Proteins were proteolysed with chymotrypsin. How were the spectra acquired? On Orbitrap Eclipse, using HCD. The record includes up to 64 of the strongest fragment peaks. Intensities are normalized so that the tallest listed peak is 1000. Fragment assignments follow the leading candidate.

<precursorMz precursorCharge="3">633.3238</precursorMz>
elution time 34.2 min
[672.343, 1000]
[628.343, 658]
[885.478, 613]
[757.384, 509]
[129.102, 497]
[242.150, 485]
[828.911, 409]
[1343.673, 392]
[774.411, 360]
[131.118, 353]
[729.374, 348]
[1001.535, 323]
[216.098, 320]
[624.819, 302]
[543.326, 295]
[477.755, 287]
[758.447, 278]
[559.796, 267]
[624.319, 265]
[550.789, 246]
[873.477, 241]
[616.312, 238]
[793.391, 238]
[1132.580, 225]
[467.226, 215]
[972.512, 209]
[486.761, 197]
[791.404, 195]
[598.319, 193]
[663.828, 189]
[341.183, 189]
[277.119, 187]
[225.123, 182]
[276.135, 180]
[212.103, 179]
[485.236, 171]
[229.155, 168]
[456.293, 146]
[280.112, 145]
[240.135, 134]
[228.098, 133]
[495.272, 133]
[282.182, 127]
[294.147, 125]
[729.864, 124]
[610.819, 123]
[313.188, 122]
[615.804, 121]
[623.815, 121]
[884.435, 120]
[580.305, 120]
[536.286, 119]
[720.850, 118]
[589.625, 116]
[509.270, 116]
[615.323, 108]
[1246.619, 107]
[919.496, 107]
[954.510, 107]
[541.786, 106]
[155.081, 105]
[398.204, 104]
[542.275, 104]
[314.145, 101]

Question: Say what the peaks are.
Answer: 229.16 [y2 +PL] | 543.33 [y5 +GRT] | 758.45 [y7 +SK] | 873.48 [y8 +D] | 1001.54 [y9 +Q] | 1132.58 [y10 +M] | 1246.62 [y11 +N] | 623.82 [y11^2+] | 1343.67 [y12 +P] | 672.34 [y12^2+] | 793.39 [y15^2+ +GAN] | 828.91 [y16^2+ +A] | 242.15 [b2 +LQ] | 313.19 [b3 +A] | 663.83 [y12-NH3^2+] | 720.85 [y13-NH3^2+] | 884.44 [y17-NH3^2+] | 225.12 [b2-NH3] | 314.15 [AGAN internal]

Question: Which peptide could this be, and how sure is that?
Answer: LQAGANPNMQDSKGRTPL
Conf.: very strong, 99%

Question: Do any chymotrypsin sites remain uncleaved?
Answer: 1 missed, following L1.

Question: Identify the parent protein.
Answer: Rabankyrin-5 (ANKFY1, Q9P2R3), residues 354 to 371.

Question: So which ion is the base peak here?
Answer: That peak, m/z 672.343, is y12^2+: the last 12 residues (PNMQDSKGRTPL), charge 2+.

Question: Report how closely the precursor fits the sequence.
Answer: The computed m/z is 633.3231; the error is therefore +1.0 ppm.